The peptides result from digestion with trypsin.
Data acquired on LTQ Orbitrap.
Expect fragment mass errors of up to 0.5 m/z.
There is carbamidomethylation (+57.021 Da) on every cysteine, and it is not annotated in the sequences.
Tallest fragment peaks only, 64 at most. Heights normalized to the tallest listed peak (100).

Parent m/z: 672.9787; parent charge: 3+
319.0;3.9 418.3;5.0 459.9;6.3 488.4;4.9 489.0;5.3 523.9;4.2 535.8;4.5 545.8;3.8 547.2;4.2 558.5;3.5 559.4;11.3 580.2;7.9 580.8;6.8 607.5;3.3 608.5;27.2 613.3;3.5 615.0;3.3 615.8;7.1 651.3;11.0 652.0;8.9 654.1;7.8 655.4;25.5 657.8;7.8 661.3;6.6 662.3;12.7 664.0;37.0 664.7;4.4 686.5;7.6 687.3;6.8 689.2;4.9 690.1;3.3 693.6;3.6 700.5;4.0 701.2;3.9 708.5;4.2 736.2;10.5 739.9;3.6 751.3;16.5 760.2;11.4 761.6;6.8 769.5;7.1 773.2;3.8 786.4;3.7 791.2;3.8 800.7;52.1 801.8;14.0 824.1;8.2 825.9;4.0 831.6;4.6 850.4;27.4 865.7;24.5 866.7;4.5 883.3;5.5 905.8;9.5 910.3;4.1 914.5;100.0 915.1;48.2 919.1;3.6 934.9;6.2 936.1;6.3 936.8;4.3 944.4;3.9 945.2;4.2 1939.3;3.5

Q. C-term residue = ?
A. Arginine, written R.

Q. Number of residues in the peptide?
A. Residues: 18.

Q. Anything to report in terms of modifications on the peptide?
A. Yes, specifically acetylation on the N-terminus, oxidation on M1 and phosphorylation on S11.

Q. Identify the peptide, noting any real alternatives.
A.
#1 (ac)-M(ox)EVEAAIAAHS(ph)PPGFPVR	very high

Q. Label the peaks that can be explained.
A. 914.5 = y17++ | 800.7 = y15++ | 850.4 = y16++ | 608.5 = y11++ | 655.4 = y6-NH3+ | 865.7 = y17-H3PO4++ | 751.3 = y15-H3PO4++ or y7-H2O+ | 559.4 = y11-H3PO4++ | 651.3 = y13-H3PO4++ | 736.2 = y14++ | 905.8 = y17-H2O++ or y17-NH3++ | 824.1 = b15++ | 769.5 = y7+ | 661.3 = a6+ | 418.3 = b3+ | 689.2 = b6+ | 488.4 = y9-H3PO4++ | 523.9 = y10-H3PO4++ | 547.2 = b4+ | 700.5 = y13++ | 944.4 = b9+ | 319.0 = b2+

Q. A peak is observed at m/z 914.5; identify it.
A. The ion y17++ gives the peak at m/z 914.5; it corresponds to the last 17 residues (EVEAAIAAHSPPGFPVR), charge 2+.

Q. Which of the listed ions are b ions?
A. b2, b3, b4, b6, b9 and b15.

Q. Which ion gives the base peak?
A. The signal at m/z 914.5 is annotated y17++: the last 17 residues (EVEAAIAAHSPPGFPVR), charge 2+.